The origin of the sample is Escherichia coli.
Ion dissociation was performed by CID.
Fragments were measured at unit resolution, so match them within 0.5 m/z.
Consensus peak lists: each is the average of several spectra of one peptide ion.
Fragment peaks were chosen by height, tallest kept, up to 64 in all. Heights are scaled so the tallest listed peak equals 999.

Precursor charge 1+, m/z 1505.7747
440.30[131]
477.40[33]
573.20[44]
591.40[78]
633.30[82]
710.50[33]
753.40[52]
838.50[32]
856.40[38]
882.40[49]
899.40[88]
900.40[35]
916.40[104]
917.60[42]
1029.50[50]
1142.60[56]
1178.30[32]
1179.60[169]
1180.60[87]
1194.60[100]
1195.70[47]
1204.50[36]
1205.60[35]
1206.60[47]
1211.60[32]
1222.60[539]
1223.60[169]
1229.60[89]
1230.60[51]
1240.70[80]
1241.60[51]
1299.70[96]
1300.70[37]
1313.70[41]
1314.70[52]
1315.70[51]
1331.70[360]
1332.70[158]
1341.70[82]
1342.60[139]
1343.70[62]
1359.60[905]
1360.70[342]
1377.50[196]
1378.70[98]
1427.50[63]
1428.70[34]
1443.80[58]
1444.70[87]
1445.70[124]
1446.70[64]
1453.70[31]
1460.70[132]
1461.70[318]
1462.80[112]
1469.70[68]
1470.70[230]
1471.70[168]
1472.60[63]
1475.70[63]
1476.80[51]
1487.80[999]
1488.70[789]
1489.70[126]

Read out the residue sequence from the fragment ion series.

The 1+ precursor at m/z 1505.7747 corresponds to a neutral mass of 1504.767 Da.

y series, reading in from the C-terminus, initial value water plus a proton (19.018):
y? 440.30: +421.28 = an unresolved gap
y? 916.40: +476.10 = an unresolved gap
y? 1029.50: +113.10 = L/I
y? 1142.60: +113.10 = L/I
y? 1229.60: +87.00 = S
y? 1342.60: +113.00 = L/I
Gap between the last y ion and the whole peptide (MH+): 163.17 = Y

b series (read from the N-terminus; start 1.007, a proton):
b? 1222.60: +1221.59 = an unresolved gap
b? 1359.60: +137.00 = H
The gap from the last b ion to the whole peptide (MH+, less water) is 128.16, which corresponds to K/Q

Between the cleavages of b 1222.60 and y 440.30, by the precursor mass: 156.12 = R

These steps get as far as YLSLL[gap 476.10]RH(K/Q), leaving the gaps open. L stands for leucine or isoleucine, which have the same mass.

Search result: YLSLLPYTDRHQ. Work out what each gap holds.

476.10: PYTD, 476.191 by calculation
Calculated mass 1504.767 Da; observed 1504.767 Da.

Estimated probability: 0.99
What each peak is: 440.30 [y_3]; 916.40 [y_7]; 1029.50 [y_8]; 1142.60 [y_9]; 1229.60 [y_10]; 1342.60 [y_11]; 1222.60 [b_10]; 1359.60 [b_11]; 899.40 [y_7-NH3]; 1341.70 [b_11-H2O]; 1194.60 [a_10]; 1331.70 [a_11]; 1487.80 [p-H2O]; 900.40 [y_7-NH3 isotope]; 917.60 [y_7 isotope]; 1223.60 [b_10 isotope]; 1230.60 [y_10 isotope]; 1343.70 [y_11 isotope]; 1360.70 [b_11 isotope]